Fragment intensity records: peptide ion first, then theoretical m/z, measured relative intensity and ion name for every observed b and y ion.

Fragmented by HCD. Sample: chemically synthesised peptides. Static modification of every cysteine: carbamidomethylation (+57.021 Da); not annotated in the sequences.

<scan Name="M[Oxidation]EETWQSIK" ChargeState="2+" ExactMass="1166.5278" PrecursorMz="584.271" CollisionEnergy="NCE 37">
<mz>147.113 260.197 277.085 347.229 406.128 475.287 507.176 661.367 762.414 891.457 1020.500</mz>
<intensity>94 33 47 100 33 52 12 62 74 58 22</intensity>
<ion>"y1+" "y2+" "b2+" "y3+" "b3+" "y4+" "b4+" "y5+" "y6+" "y7+" "y8+"</ion>
</scan>

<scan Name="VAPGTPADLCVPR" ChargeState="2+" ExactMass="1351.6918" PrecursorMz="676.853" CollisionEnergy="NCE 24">
<mz>171.113 175.119 268.166 272.172 325.187 371.240 426.235 464.239 514.763 523.287 531.271 543.274 591.800 594.325 627.319 644.355 709.352 759.382 822.436 830.419 927.472 1028.519 1081.535 1085.541 1182.594</mz>
<intensity>2 1 1 2 1 1 4 4 2 1 1 1 100 1 4 2 1 1 1 1 17 1 1 2 2</intensity>
<ion>"b2+" "y1+" "b3+" "y2+" "b4+" "y3+" "b5+" "y8++" "y9++" "b6+" "y4+" "y10++" "y11++" "b7+" "y12++" "y5+" "b8+" "y6+" "b9+" "y7+" "y8+" "y9+" "b11+" "y10+" "y11+"</ion>
</scan>

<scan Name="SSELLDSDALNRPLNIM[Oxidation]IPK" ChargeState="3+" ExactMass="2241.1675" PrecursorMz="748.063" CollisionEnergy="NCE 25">
<mz>147.113 175.071 244.166 304.114 357.250 417.198 504.285 530.282 549.329 606.350 645.309 662.892 698.411 732.341 755.924 799.440 856.954 913.496 941.549 970.038 1034.559</mz>
<intensity>2 8 9 32 1 32 1 12 1 7 3 7 9 2 10 24 100 79 3 28 9</intensity>
<ion>"y1+" "b2+" "y2+" "b3+" "y3+" "b4+" "y4+" "b5+" "y9++" "y10++" "b6+" "y11++" "y12++" "b7+" "y13++" "y14++" "y15++" "y16++" "y8+" "y17++" "y18++"</ion>
</scan>

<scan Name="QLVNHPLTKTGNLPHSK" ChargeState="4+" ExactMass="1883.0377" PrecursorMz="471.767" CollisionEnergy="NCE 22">
<mz>147.113 234.145 234.632 242.150 427.230 431.582 435.242 468.257 477.269 515.283 541.801 548.306 579.985 586.000 592.320 646.870</mz>
<intensity>2 7 6 4 7 68 2 52 10 66 7 100 6 15 8 30</intensity>
<ion>"y1+" "y2+" "y4++" "b2+" "y8++" "y12+++" "b12+++" "y4+" "y13+++" "y14+++" "y10++" "y15+++" "b16+++" "y16+++" "b5+" "y12++"</ion>
</scan>

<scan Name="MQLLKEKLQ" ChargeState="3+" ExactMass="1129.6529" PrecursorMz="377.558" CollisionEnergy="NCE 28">
<mz>147.076 259.153 260.106 260.160 323.200 373.190 379.742 388.255 436.284 517.298 645.393 758.477 871.561</mz>
<intensity>100 3 48 37 13 13 13 44 8 54 64 30 3</intensity>
<ion>"y1+" "y4++" "b2+" "y2+" "y5++" "b3+" "y6++" "y3+" "y7++" "y4+" "y5+" "y6+" "y7+"</ion>
</scan>

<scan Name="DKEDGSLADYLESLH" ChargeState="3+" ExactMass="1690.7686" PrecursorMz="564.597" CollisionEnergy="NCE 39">
<mz>156.077 244.129 269.161 299.663 316.630 356.193 373.172 466.204 485.235 488.199 545.220 598.320 632.252 745.336 761.383 816.373 876.410 931.400 947.447 1094.464</mz>
<intensity>100 6 18 1 1 22 7 2 26 9 6 21 19 13 6 4 5 13 3 1</intensity>
<ion>"y1+" "b2+" "y2+" "y5++" "b6++" "y3+" "b3+" "b9++" "y4+" "b4+" "b5+" "y5+" "b6+" "b7+" "y6+" "b8+" "y7+" "b9+" "y8+" "b10+"</ion>
</scan>

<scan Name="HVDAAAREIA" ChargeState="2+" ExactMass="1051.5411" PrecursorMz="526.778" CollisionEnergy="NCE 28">
<mz>203.139 237.135 352.162 361.191 423.199 425.712 458.248 482.254 488.283 494.236 559.320 565.273 630.357 701.394 721.374 816.421 850.417 915.489</mz>
<intensity>1 91 9 2 4 9 1 31 1 3 5 1 6 15 1 100 1 26</intensity>
<ion>"y2+" "b2+" "b3+" "b7++" "b4+" "b8++" "y9++" "b9++" "y4+" "b5+" "y5+" "b6+" "y6+" "y7+" "b7+" "y8+" "b8+" "y9+"</ion>
</scan>

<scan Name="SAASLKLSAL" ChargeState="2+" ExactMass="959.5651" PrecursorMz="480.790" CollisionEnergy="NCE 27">
<mz>132.102 159.076 203.139 230.114 290.171 317.146 322.721 336.208 366.237 379.724 401.755 403.255 415.243 430.230 437.274 531.350 558.325 644.434 671.409 731.466 758.441 802.503 829.478 873.540</mz>
<intensity>23 100 14 24 2 7 1 1 2 1 6 3 1 3 1 26 1 27 21 51 9 74 11 2</intensity>
<ion>"y1+" "b2+" "y2+" "b3+" "y3+" "b4+" "y6++" "b7++" "y7++" "b8++" "y8++" "y4+" "b9++" "b5+" "y9++" "y5+" "b6+" "y6+" "b7+" "y7+" "b8+" "y8+" "b9+" "y9+"</ion>
</scan>

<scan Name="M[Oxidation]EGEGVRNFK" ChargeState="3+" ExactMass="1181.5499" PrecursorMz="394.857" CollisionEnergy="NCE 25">
<mz>147.113 277.085 282.666 294.181 332.200 334.107 360.711 388.174 408.224 425.233 445.195 453.743 463.149 518.265 518.729 520.171 564.325 663.394 720.415 849.458 906.479</mz>
<intensity>11 5 11 3 12 1 37 1 4 8 1 100 1 37 1 1 3 1 7 1 1</intensity>
<ion>"y1+" "b2+" "y4++" "y2+" "y5++" "b3+" "y6++" "b7++" "y3+" "y7++" "b8++" "y8++" "b4+" "y9++" "b9++" "b5+" "y4+" "y5+" "y6+" "y7+" "y8+"</ion>
</scan>

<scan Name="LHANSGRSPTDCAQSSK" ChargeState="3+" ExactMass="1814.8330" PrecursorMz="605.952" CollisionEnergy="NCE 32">
<mz>147.113 234.145 251.150 321.177 322.187 368.696 412.212 436.230 449.235 497.219 511.262 520.273 523.262 568.776 618.786 647.296 648.791 680.303 684.310 690.812 747.834 748.339 783.352 791.855 795.330 835.371 851.882 896.378 993.431 1080.463 1136.544</mz>
<intensity>2 3 39 5 8 1 1 1 1 1 1 1 1 3 1 3 1 7 2 5 22 15 100 1 1 1 4 1 2 1 1</intensity>
<ion>"y1+" "y2+" "b2+" "y3+" "b3+" "b7++" "b8++" "b4+" "y4+" "y9++" "b10++" "y5+" "b5+" "b11++" "y11++" "y12++" "b12++" "y6+" "b13++" "y13++" "y14++" "b14++" "y15++" "b15++" "y7+" "b16++" "y16++" "y8+" "y9+" "y10+" "b11+"</ion>
</scan>

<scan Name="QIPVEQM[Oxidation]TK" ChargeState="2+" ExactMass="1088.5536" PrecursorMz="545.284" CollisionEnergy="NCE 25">
<mz>147.113 242.150 248.160 395.196 424.713 481.255 523.254 652.297 751.365 848.418 961.502</mz>
<intensity>1 25 1 1 90 1 3 8 3 100 1</intensity>
<ion>"y1+" "b2+" "y2+" "y3+" "y7++" "y8++" "y4+" "y5+" "y6+" "y7+" "y8+"</ion>
</scan>